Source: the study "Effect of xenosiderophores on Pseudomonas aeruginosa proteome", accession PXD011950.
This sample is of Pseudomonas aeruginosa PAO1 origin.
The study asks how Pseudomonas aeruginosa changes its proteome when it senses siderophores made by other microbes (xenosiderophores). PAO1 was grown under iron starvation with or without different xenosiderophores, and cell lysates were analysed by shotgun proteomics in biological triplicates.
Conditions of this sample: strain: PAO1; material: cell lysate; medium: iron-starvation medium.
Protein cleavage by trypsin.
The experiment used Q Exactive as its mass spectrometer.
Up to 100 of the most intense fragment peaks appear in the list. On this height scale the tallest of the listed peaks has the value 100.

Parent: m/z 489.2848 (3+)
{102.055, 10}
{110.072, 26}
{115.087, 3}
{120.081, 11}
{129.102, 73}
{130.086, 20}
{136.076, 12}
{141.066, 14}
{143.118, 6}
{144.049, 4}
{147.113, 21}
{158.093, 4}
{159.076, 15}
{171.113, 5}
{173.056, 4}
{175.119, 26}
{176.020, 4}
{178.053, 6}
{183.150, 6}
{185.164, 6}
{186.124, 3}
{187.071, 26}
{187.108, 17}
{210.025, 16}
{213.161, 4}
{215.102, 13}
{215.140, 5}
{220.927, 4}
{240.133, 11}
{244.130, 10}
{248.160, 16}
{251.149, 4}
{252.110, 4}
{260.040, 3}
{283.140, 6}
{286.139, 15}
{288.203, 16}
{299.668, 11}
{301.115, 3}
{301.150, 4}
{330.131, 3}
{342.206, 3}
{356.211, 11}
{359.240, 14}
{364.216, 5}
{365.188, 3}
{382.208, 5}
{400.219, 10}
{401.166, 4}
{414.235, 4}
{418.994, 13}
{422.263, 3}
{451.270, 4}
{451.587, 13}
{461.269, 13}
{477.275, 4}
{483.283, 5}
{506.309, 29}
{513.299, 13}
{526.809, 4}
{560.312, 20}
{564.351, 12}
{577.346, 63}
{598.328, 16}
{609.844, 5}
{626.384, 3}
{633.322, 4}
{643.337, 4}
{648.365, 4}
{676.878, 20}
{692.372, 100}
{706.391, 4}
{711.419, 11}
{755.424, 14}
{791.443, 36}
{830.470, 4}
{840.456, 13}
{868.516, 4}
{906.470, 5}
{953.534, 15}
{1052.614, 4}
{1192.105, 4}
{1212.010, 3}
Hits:
  LGDKVIELHNVTK [0.99]
Modifications: none | Molecular formula: C65H112N18O20 | Error: +1.7 ppm | Protein: Energy-dependent translational throttle protein EttA (ettA, Q9HVJ1) | Order not shown by the fragments: none
Ion assignments: 147.113 is y1, 248.160 is y2, 461.269 is y4, 598.328 is y5, 299.668 is y5 2+, 711.419 is y6, 356.211 is y6 2+, 840.456 is y7, 953.534 is y8, 477.275 is y8 2+, 1052.614 is y9, 526.809 is y9 2+, 648.365 is y11 2+, 676.878 is y12 2+, 451.587 is y12 3+, 171.113 is b2, 286.139 is b3, 414.235 is b4, 513.299 is b5, 626.384 is b6, 755.424 is b7, 868.516 is b8, 560.312 is b10 2+, 609.844 is b11 2+, 129.102 is y1-H2O, 130.086 is y1-NH3, 143.118 is a2, 483.283 is precursor-H2O 3+, 301.150 is internal GDK, 400.219 is internal GDKV, 102.055 is immonium E, 110.072 is immonium H